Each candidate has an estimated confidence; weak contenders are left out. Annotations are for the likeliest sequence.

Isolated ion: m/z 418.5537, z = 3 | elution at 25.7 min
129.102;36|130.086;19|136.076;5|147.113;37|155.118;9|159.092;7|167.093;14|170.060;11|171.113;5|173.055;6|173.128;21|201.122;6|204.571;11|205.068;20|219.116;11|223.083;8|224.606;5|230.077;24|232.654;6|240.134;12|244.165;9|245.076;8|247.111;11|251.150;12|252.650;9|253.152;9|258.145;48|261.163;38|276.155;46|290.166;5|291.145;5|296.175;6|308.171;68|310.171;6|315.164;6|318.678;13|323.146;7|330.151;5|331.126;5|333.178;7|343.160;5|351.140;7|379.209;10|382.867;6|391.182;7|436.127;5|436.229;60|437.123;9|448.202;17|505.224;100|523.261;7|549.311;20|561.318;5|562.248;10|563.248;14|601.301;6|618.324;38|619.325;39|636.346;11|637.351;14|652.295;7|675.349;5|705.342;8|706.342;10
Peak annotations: [(147.113, "y(1)"), (276.155, "y(2)"), (391.182, "y(3)"), (448.202, "y(4)"), (224.606, "y(4) 2+"), (505.224, "y(5)"), (705.342, "y(7)"), (171.113, "b(1)"), (308.171, "b(2)"), (436.229, "b(3)"), (549.311, "b(4)"), (636.346, "b(5)"), (318.678, "b(5) 2+"), (129.102, "y(1)-H2O"), (130.086, "y(1)-NH3"), (258.145, "y(2)-H2O"), (619.325, "b(5)-NH3"), (173.055, "int GD"), (173.128, "int IS-CO"), (201.122, "int IS"), (230.077, "int GGD"), (245.076, "int DE"), (315.164, "int SLGG"), (343.160, "int LGGD"), (379.209, "int HQI")]
Ranked matches:
* [Carbamidomethyl]-IHQISLGGDEK - moderate, 65%
* IH[Carbamidomethyl]QISLGGDEK - very weak, 25%
Protein match: Propionyl CoA carboxylase beta subunit (lpg1827, Q5ZUH1); Residues: 33-43; Organism: Legionella pneumophila; Measured neutral mass: 1252.639 Da

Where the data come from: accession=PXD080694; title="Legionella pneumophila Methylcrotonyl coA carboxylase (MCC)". Organisms in this study: Legionella pneumophila subsp. pneumophila and Legionella pneumophila subsp. pneumophila str. Philadelphia 1. StrepXT affinity purification, SDS-PAGE, gel band excision, digestion, LC-MS/MS on Orbitrap Exploris 240. Protein cleavage by trypsin. Spectrometer: Orbitrap Exploris 240.